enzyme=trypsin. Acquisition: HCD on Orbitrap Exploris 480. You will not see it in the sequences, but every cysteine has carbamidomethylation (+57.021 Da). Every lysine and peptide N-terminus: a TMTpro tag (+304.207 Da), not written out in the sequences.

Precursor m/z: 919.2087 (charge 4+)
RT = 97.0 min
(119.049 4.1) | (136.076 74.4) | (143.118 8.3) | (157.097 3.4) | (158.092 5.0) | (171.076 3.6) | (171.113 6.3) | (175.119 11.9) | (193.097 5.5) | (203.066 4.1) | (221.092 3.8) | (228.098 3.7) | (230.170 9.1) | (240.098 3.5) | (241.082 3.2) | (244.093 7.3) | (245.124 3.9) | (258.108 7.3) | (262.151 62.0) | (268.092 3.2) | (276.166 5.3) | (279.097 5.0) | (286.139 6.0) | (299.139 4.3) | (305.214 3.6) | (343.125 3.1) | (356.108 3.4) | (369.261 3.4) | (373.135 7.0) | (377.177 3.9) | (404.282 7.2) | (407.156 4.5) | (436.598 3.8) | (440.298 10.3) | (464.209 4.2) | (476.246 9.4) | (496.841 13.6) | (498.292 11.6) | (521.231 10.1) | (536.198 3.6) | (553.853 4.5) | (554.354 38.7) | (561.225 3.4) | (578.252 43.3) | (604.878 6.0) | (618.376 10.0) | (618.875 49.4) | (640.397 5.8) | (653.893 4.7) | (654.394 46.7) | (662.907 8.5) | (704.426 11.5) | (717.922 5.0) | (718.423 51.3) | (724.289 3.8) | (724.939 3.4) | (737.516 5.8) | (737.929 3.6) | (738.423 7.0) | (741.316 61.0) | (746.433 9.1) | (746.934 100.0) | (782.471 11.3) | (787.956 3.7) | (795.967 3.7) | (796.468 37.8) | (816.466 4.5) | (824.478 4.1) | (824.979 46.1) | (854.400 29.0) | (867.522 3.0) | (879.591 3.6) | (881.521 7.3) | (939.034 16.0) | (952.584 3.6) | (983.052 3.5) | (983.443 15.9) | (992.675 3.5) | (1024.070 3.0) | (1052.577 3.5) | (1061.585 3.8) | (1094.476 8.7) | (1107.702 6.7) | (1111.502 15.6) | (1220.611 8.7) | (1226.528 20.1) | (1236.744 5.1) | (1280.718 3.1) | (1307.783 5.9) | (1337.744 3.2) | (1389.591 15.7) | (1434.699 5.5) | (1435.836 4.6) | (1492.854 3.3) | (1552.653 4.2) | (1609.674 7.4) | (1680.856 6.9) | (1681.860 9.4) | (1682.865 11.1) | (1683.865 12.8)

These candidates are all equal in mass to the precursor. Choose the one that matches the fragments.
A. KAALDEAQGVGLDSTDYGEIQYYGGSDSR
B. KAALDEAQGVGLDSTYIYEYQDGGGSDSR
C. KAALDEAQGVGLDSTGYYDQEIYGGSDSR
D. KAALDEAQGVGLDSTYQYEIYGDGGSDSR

KAALDEAQGVGLDSTGYYDQEIYGGSDSR, option C. Per candidate, the matched b and y ions number 28 for A, 27 for B, 35 for C and 27 for D.

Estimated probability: 0.99
Assignments: 175.12 (y_1), 262.15 (y_2), 377.18 (y_3), 464.21 (y_4), 521.23 (y_5), 578.25 (y_6), 741.32 (y_7), 854.40 (y_8), 983.44 (y_9), 1111.50 (y_10), 1226.53 (y_11), 1389.59 (y_12), 1552.65 (y_13), 1609.67 (y_14), 737.52 (b_1), 369.26 (b_1 2+), 879.59 (b_3), 440.30 (b_3 2+), 992.68 (b_4), 496.84 (b_4 2+), 1107.70 (b_5), 554.35 (b_5 2+), 1236.74 (b_6), 618.88 (b_6 2+), 1307.78 (b_7), 654.39 (b_7 2+), 1435.84 (b_8), 718.42 (b_8 2+), 1492.85 (b_9), 746.93 (b_9 2+), 796.47 (b_10 2+), 824.98 (b_11 2+), 881.52 (b_12 2+), 939.03 (b_13 2+), 1061.59 (b_16 2+), 158.09 (y_1-NH3), 245.12 (y_2-NH3), 561.23 (y_6-NH3), 724.29 (y_7-NH3), 1094.48 (y_10-NH3), 737.93 (b_9-H2O 2+), 738.42 (b_9-NH3 2+), 787.96 (b_10-NH3 2+), 816.47 (b_11-NH3 2+), 1024.07 (b_15-H2O 2+), 1052.58 (b_16-H2O 2+), 143.12 (int(GL-CO)), 157.10 (int(GV)), 171.11 (int(GL)), 193.10 (int(GY-CO)), 203.07 (int(DS)), 221.09 (int(GY)), 240.10 (int(QE-H2O)), 244.09 (int(DQ)), 258.11 (int(QE)), 279.10 (int(YD)), 286.14 (int(GLD)), 373.14 (int(DQE)), 407.16 (int(YDQ)), 536.20 (int(YDQE)), 136.08 (immonium Y), 305.21 (intact tag)
Likely co-fragmented peptide: VVDSLQTSLDAETR/2 at m/z 919.49, with 276.17 (y_2), 476.25 (y_4), 618.38 (b_3), 1220.61 (y_11), 1434.70 (y_13)